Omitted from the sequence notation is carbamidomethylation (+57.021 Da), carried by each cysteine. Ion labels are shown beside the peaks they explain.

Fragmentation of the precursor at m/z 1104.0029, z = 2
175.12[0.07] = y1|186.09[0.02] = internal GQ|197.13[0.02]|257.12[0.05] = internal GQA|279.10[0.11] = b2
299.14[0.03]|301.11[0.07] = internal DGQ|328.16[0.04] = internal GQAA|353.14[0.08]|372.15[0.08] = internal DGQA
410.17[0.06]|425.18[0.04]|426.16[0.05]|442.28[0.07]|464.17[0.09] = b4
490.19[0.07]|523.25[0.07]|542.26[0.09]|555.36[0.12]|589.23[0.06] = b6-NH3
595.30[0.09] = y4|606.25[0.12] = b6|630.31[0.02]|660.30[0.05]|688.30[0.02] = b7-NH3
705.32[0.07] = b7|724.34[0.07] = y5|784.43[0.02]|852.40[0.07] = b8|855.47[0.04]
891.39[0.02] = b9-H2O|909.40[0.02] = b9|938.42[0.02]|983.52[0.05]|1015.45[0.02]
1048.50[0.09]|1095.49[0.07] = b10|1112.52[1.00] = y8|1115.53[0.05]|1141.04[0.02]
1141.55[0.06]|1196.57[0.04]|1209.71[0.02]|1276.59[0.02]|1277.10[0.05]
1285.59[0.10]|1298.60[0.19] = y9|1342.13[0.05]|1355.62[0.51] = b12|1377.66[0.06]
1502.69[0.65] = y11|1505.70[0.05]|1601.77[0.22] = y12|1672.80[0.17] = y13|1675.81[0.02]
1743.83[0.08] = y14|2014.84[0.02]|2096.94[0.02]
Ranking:
1) YDGQAAVFGWPYQECLFR, probability 0.99
Elemental formula: C103H139N25O28S | Calculated monoisotopic mass: 2205.9942 Da | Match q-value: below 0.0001 | From protein: E1 ubiquitin-activating enzyme (uba-1, Q27481) | Precursor neutral mass: 2205.991 Da | Order not shown by the fragments: Y1-D2, G3-Q4, P11-Y12, C15-F17

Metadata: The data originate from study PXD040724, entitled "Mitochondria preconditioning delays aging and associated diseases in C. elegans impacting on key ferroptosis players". Organism: Caenorhabditis elegans. Sample conditions: material: whole worms; extract: tryptic digest of worm lysate. Proteins were digested with trypsin. Tandem mass spectra were obtained on Q Exactive.